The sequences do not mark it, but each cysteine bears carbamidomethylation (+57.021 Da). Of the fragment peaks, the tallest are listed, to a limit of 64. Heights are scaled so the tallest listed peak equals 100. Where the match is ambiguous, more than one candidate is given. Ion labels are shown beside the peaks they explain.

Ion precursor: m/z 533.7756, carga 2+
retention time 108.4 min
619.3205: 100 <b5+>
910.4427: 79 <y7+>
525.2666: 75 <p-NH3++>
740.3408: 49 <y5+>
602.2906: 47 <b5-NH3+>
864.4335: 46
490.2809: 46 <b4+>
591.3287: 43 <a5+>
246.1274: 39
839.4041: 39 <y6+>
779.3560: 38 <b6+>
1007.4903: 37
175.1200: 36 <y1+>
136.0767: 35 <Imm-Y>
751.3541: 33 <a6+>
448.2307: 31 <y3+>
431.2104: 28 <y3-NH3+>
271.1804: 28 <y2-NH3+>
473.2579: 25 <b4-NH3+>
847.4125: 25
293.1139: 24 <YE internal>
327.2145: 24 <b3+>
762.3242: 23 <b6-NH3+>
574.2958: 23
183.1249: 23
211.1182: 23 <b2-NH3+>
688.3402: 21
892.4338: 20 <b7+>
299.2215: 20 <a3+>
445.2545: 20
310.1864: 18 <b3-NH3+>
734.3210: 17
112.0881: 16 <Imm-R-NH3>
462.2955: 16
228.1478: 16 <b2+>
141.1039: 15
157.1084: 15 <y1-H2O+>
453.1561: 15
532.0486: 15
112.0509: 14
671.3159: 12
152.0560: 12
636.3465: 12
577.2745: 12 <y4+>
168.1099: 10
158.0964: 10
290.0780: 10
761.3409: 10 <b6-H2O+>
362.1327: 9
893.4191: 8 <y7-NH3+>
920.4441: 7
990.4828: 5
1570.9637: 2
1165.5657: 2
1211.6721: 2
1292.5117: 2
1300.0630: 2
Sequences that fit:
  RAVYECLR - 99%
Modifications: only the fixed ones
Elemental formula: C45H75N15O13S
Theoretical neutral mass: 1065.5389 Da
Mass error: -2.2 ppm
Explained intensity: 69%
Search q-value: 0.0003
Stretches of unproven order: none

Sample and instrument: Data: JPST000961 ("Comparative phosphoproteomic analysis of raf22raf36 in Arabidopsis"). Organism(s): Arabidopsis thaliana. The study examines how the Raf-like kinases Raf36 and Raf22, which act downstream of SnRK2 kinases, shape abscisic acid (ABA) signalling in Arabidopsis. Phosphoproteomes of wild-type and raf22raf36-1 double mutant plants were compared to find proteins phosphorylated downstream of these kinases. Enzyme used for proteolysis: trypsin. The instrument used was TripleTOF 5600.